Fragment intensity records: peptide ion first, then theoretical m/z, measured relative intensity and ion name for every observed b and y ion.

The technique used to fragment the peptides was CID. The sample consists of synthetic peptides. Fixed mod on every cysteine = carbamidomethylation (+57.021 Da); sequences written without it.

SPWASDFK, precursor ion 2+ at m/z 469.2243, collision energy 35
147.113;4.0% y1
185.092;15.0% b2
248.624;21.0% y4(2+)
284.142;3.0% y5(2+)
294.181;100.0% y2
371.171;42.0% b3
377.182;54.0% y6(2+)
409.208;4.0% y3
425.708;34.0% y7(2+)
442.208;17.0% b4
496.240;21.0% y4
529.241;4.0% b5
567.277;35.0% y5
644.267;85.0% b6
753.357;44.0% y6
791.336;7.0% b7
850.409;1.0% y7

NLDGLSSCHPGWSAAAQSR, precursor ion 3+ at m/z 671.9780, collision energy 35
228.134;7.0% b2
343.161;2.0% b3
400.183;2.0% b4
461.247;2.0% y4
513.267;6.0% b5
515.757;3.0% y10(2+)
532.284;3.0% y5
541.240;1.0% b10(2+)
584.286;4.0% y11(2+)
600.299;3.0% b6
603.321;2.0% y6
662.791;6.0% b12(2+)
664.302;4.0% y12(2+)
690.353;3.0% y7
707.818;15.0% y13(2+)
741.825;1.0% b14(2+)
751.334;49.0% y14(2+)
807.876;6.0% y15(2+)
836.386;30.0% y16(2+)
847.361;1.0% b8
876.432;2.0% y8
893.900;100.0% y17(2+)
950.442;1.0% y18(2+)
984.420;1.0% b9

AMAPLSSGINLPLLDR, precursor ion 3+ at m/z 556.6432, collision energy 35
175.119;6.8% y1
203.085;9.6% b2
274.122;11.0% b3
290.146;2.7% y2
307.187;42.5% y5(2+)
363.729;6.8% y6(2+)
403.230;9.6% y3
420.751;6.8% y7(2+)
477.293;8.2% y8(2+)
484.259;13.7% b5
505.803;8.2% y9(2+)
516.314;8.2% y4
549.319;2.7% y10(2+)
592.835;6.8% y11(2+)
613.367;100.0% y5
649.377;4.1% y12(2+)
658.323;2.7% b7
697.904;60.3% y13(2+)
715.344;15.1% b8
726.451;4.1% y6
733.422;57.5% y14(2+)
798.943;2.7% y15(2+)
828.428;2.7% b9
840.494;5.5% y7
942.471;4.1% b10
1055.555;6.8% b11

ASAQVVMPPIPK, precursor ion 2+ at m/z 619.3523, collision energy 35
244.166;35.0% y2
358.172;5.0% b4
457.241;22.0% b5
504.799;6.0% y9(2+)
540.318;4.0% y10(2+)
551.355;73.0% y5
556.309;20.0% b6
682.396;33.0% y6
687.349;53.0% b7
781.464;56.0% y7
784.402;1.0% b8
880.532;16.0% y8
881.455;6.0% b9
994.539;100.0% b10

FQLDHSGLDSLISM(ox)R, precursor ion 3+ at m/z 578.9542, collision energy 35
175.119;1.2% y1
261.639;4.9% y4(2+)
276.134;9.9% b2
318.181;2.5% y5(2+)
322.154;4.9% y2
361.697;2.5% y6(2+)
389.218;2.5% b3
409.186;51.9% y3
419.210;3.7% y7(2+)
449.725;4.9% b8(2+)
475.752;3.7% y8(2+)
504.245;3.7% b4
507.238;14.8% b9(2+)
522.270;100.0% y4
547.779;4.9% y10(2+)
550.754;22.2% b10(2+)
607.296;37.0% b11(2+)
616.309;11.1% y11(2+)
635.354;9.9% y5
641.304;21.0% b5
663.838;27.1% b12(2+)
673.822;8.6% y12(2+)
707.354;3.7% b13(2+)
722.387;11.1% y6
728.336;6.2% b6
730.364;37.0% y13(2+)
780.872;2.5% b14(2+)
785.358;3.7% b7
794.393;2.5% y14(2+)
837.413;4.9% y7
898.442;4.9% b8
1013.469;4.9% b9
1100.501;4.9% b10
1213.585;3.7% b11

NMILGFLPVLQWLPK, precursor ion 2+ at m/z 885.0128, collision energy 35
357.250;4.0% y3
359.175;10.0% b3
472.259;4.0% b4
529.280;5.0% b5
543.329;6.0% y4
620.876;3.0% y10(2+)
649.387;2.0% y11(2+)
671.388;10.0% y5
676.349;15.0% b6
705.929;7.0% y12(2+)
762.471;11.0% y13(2+)
784.472;7.0% y6
789.433;31.0% b7
827.991;2.0% y14(2+)
980.593;100.0% y8
985.554;2.0% b9
1093.677;34.0% y9
1098.638;6.0% b10
1226.697;4.0% b11
1240.745;12.0% y10
1297.767;39.0% y11
1410.851;19.0% y12
1412.776;5.0% b12
1525.860;20.0% b13

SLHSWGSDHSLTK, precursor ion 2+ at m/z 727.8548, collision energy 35
248.160;4.0% y2
338.182;16.0% b3
361.245;4.0% y3
425.214;13.0% b4
448.277;9.0% y4
504.220;2.0% b9(2+)
547.736;2.0% b10(2+)
559.267;4.0% y10(2+)
585.336;32.0% y5
604.278;3.0% b11(2+)
611.294;12.0% b5
627.797;100.0% y11(2+)
654.802;18.0% b12(2+)
668.315;4.0% b6
684.339;10.0% y12(2+)
700.362;11.0% y6
755.347;3.0% b7
787.394;9.0% y7
844.416;47.0% y8
870.374;22.0% b8
1007.433;8.0% b9
1030.495;37.0% y9
1094.465;4.0% b10
1117.527;50.0% y10
1207.549;8.0% b11
1254.586;3.0% y11
1308.597;3.0% b12